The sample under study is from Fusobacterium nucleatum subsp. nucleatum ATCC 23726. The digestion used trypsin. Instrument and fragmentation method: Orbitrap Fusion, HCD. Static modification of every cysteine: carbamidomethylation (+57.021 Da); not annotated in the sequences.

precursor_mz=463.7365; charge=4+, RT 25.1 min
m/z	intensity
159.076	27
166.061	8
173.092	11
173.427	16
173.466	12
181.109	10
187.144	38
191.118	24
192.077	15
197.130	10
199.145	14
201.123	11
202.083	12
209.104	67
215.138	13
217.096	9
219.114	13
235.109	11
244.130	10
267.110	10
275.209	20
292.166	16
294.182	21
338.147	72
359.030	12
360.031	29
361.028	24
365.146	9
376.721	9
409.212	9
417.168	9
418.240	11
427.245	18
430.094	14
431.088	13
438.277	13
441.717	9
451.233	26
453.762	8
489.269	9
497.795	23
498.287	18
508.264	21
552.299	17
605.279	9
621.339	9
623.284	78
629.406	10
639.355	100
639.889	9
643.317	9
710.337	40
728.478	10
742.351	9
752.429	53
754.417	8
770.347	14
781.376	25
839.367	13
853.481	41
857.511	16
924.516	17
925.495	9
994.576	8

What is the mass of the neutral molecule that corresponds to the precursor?
The expression (m/z − 1.00728) × 4 evaluates to 1850.917 Da.

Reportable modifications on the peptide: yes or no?
None to report.

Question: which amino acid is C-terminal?
Lysine, K.

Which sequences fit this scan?
AHEIGDFSAATLSNYKK
Confidence: 0.99

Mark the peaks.
159.08 = internal SA; 173.09 = internal AT; 181.11 = a2+; 201.12 = internal LS; 202.08 = internal SN; 209.10 = b2+; 217.10 = internal FS-H2O; 235.11 = internal FS; 244.13 = internal AAT; 267.11 = internal HE; 275.21 = y2+; 292.17 = internal YK; 338.15 = b3+; 365.15 = internal SNY; 376.72 = y6++; 418.24 = y7-H2O++; 427.25 = y7++; 438.28 = y3+; 451.23 = b4+; 453.76 = y8-H2O++; 489.27 = y9-H2O++; 498.29 = y9++; 508.26 = b5+; 605.28 = b6-H2O+; 621.34 = y5-H2O+; 623.28 = b6+; 639.36 = y5+; 742.35 = a7+; 752.43 = y6+; 770.35 = b7+; 839.37 = b8-H2O+; 853.48 = y7+; 924.52 = y8+

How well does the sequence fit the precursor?
The expected m/z is 463.7363, making the error +0.3 ppm.